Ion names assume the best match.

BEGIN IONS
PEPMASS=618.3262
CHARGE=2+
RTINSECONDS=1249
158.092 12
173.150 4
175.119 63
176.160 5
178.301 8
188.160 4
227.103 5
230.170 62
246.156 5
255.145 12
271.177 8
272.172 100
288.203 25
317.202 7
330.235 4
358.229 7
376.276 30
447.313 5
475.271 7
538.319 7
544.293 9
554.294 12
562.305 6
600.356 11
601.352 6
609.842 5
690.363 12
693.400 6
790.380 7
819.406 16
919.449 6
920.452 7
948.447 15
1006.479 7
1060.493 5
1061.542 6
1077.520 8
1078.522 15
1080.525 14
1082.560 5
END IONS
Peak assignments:
y1: 175.12
whole tag: 230.17
y2: 288.20
b6: 819.41
b7: 948.45
b5: 690.36
y1-NH3: 158.09
b4-H2O: 544.29
y2-NH3: 271.18
b1: 317.20
b3: 475.27
a7: 920.45
b8: 1061.54
y8: 919.45
b4: 562.31
Sequence: (tmt)-SGTSQEELR - 0.99
Calculated mass: 1234.6356 Da
Intensity explained: 47%
Backbone bonds with an ion: 7 of 8
Precursor neutral mass: 1234.638 Da
Residues whose order the peaks leave open: G2-T3

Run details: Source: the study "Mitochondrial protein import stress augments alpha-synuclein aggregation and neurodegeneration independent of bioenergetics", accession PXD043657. Species: Mus musculus. Sample details: material: spinal cord, Triton X-100 insoluble fraction; extract: 0.5% Triton X-100 insoluble fraction. The protease used was trypsin. The spectra were recorded on Orbitrap Fusion Lumos.